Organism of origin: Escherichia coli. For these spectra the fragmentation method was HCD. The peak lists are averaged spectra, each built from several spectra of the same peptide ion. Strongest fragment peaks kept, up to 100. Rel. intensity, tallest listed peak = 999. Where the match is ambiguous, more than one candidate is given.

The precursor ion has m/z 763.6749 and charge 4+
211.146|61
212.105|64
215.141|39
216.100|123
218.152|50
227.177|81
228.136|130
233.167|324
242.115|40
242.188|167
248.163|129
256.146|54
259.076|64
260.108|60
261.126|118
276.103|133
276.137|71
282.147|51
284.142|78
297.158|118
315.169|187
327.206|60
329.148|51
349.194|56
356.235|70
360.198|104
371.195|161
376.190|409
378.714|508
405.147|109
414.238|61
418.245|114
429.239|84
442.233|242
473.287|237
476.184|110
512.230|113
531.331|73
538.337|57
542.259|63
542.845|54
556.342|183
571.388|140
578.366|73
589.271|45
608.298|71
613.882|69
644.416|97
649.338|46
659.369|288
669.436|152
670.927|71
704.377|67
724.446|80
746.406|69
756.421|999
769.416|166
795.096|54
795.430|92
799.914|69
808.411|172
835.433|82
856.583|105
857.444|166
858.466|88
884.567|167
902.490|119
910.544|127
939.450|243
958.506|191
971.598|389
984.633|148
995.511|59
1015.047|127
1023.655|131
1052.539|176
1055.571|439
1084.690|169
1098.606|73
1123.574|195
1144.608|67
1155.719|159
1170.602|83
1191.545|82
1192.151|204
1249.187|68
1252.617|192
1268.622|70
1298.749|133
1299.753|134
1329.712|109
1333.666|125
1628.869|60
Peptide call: LKNTVLPSGLLFVAHKYDPTTPWINAR (almost certain, 99%)
Modified residues: none; Chemical formula: C143H223N37O37; Theoretical neutral mass: 3050.6706 Da; Explained intensity: 35%; Bond coverage: 15 of 26; Organism: Escherichia coli; Order taken from the database: L1-K2, T4-L6, P7-G9, L11-V13, H15-K16, P19-T20, N25-R27
Peak labels:
- internal PSG, 242.12
- b2, 242.19
- internal NTV-H2O, 297.16
- internal NTV, 315.17
- b3, 356.24
- y3, 360.20
- y6++, 378.71
- y7++, 429.24
- y4, 473.29
- b5-H2O, 538.34
- y5, 659.37
- b6, 669.44
- y6, 756.42
- y21+++, 795.10
- y21+++ isotope, 795.43
- y13++, 799.91
- y14++, 835.43
- b9, 910.54
- y17++, 1015.05
- y9, 1055.57
- y10, 1170.60
- y21++, 1192.15
- y11, 1333.67